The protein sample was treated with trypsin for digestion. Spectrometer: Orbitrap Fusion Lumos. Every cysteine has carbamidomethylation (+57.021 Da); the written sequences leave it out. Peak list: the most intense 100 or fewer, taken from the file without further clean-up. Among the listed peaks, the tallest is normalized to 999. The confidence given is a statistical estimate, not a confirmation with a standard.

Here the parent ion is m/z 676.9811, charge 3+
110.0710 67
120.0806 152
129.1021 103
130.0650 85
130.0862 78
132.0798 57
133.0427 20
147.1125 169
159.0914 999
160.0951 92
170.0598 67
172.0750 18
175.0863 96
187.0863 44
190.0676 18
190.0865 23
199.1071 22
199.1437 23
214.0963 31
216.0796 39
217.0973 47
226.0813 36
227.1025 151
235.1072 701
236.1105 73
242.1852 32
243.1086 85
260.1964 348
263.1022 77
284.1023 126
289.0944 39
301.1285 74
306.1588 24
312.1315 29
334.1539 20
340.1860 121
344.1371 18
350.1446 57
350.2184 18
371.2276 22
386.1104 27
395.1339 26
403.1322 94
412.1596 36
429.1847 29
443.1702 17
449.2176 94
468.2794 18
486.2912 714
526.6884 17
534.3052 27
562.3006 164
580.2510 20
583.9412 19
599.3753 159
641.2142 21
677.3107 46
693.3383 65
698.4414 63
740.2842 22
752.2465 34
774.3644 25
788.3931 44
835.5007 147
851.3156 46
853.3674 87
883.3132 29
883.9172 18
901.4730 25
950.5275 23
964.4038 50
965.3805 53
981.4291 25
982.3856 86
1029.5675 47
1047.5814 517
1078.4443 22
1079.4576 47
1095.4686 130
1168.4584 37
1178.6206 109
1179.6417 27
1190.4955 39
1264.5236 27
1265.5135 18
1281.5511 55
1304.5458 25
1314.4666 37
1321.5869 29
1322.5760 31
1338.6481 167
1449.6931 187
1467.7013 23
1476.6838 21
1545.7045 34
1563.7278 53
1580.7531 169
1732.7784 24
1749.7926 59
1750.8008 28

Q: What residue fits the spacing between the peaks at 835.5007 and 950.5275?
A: The difference is 115.0268, which corresponds to aspartate (D), residue mass 115.0269.

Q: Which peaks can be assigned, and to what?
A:
imm H 110.07
imm F 120.08
y1-H2O+ 129.10
y1-NH3+ 130.09
imm C(cam) 133.04
y1+ 147.11
imm W 159.09
imm W iso1 160.10
int PE-CO 199.11
int PE 227.10
a2+ 235.11
a2+ iso1 236.11
y2-H2O+ 242.19
int NQ 243.11
y2+ 260.20
b2+ 263.10
int QC 289.09
int WN 301.13
int FW-CO 306.16
int FW 334.15
int IPE 340.19
int PDH 350.14
int HVI 350.22
y3-H2O+ 371.23
int WNQ 429.18
y4-H2O+ 468.28
y4+ 486.29
int PDHVI 562.30
y5+ 599.38
y6+ 698.44
y7+ 835.50
b6+ 851.32
y14++ 883.92
y8+ 950.53
y9-H2O+ 1029.57
y9+ 1047.58
y10+ 1178.62
b10-NH3+ 1314.47
y11+ 1338.65
y12-NH3+ 1449.69
y13-NH3+ 1563.73
y13+ 1580.75
y14-NH3+ 1749.79
y14-NH3+ iso1 1750.80

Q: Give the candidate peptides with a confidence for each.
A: DFWNQCMPDHVIPEIK
Match confidence: secure, 99%